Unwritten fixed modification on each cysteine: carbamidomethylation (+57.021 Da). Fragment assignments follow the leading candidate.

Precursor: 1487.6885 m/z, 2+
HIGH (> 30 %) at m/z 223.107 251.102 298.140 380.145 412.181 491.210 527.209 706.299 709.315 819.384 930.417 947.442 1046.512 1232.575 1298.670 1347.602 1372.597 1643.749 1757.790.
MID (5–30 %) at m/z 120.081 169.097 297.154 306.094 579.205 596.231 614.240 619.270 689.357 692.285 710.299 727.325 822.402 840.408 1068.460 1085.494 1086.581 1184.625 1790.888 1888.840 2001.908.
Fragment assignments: 491.210 is y4 | 619.270 is y5 | 706.299 is y6 | 819.384 is y7 | 947.442 is y8 | 1046.512 is y9 | 1232.575 is y11 | 1347.602 is y12 | 1643.749 is y15 | 1757.790 is y16 | 1888.840 is y17 | 2001.908 is y18 | 930.417 is y8-17 | 169.097 is internal PA | 297.154 is internal PAQ | 298.140 is internal PAE | 412.181 is internal PAEN | 527.209 is internal PAEND | 614.240 is internal PAENDS | 120.081 is imm(F)
Peptide call: FVPAENDSILMNPAQDGEVQLSQNDDK - 0.90
Theoretical neutral mass: 2973.3662 Da
Precursor error: -1.3 ppm
Explained intensity: 62%
Bonds covered: 12 of 26
Species: Homo sapiens
Precursor neutral mass: 2973.362 Da
Order not shown by the fragments: F1-I9, P13-Q15, G17-E18, N24-K27

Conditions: Organism: Homo sapiens. Recorded for this sample: material: T lymphocyte nuclei; extract: TiO2 phosphopeptide enrichment; silac mix: resting vs IL-2 stimulated 5 min. Digestion was done with trypsin. The experiment used HCD for fragmentation.